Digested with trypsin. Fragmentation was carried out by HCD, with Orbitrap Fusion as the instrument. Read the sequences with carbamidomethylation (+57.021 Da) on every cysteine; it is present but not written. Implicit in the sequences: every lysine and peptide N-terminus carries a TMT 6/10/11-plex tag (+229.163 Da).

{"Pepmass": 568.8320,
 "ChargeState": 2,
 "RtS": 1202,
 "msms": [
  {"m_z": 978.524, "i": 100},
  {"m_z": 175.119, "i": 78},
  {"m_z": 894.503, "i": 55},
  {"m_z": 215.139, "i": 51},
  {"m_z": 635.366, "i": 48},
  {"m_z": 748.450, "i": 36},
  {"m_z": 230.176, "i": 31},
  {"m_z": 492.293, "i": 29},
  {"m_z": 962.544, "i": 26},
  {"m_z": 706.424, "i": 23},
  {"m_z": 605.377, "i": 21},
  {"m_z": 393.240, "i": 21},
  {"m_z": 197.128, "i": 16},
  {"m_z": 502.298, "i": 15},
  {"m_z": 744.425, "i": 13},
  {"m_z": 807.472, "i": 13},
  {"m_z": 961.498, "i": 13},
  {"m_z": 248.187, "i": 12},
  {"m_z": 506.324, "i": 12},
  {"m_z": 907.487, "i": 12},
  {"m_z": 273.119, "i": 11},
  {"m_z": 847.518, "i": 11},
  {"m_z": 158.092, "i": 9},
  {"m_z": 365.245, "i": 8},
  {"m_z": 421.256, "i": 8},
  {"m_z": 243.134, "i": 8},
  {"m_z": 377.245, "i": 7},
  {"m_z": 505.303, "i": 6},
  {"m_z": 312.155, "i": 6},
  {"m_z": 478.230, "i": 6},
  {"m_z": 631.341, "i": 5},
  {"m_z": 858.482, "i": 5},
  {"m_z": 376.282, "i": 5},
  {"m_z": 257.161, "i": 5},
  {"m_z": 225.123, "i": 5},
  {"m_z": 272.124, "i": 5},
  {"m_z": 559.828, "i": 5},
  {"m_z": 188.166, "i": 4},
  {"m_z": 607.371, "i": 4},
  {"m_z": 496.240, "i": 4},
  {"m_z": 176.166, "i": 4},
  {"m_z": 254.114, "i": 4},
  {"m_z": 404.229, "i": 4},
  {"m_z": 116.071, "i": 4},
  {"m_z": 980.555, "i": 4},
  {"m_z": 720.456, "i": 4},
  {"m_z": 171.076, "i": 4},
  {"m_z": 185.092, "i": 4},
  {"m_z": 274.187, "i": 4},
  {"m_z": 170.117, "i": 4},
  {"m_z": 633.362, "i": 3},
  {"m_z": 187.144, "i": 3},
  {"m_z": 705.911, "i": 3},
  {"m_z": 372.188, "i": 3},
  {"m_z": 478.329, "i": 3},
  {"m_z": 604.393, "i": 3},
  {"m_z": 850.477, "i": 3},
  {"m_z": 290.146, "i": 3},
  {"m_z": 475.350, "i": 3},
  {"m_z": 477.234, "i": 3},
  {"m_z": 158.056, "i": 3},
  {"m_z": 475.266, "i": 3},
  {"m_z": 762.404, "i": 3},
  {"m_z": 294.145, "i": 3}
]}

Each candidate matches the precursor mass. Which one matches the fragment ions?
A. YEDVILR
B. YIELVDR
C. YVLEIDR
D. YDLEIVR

Final answer: B, YIELVDR. Totals of matched b and y ions: 4 for A, 11 for B, 8 for C and 5 for D.

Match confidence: confident
Assigned peaks: 175.119 y1, 635.366 b3, 748.450 b4, 962.544 b6, 393.240 b1, 502.298 y4, 744.425 y6, 506.324 b2, 273.119 y2-17, 847.518 b5, 158.092 y1-17, 365.245 a1, 631.341 y5, 559.828 precursor-18^2, 607.371 a3, 720.456 a4, 372.188 y3-17, 478.329 a2, 290.146 y2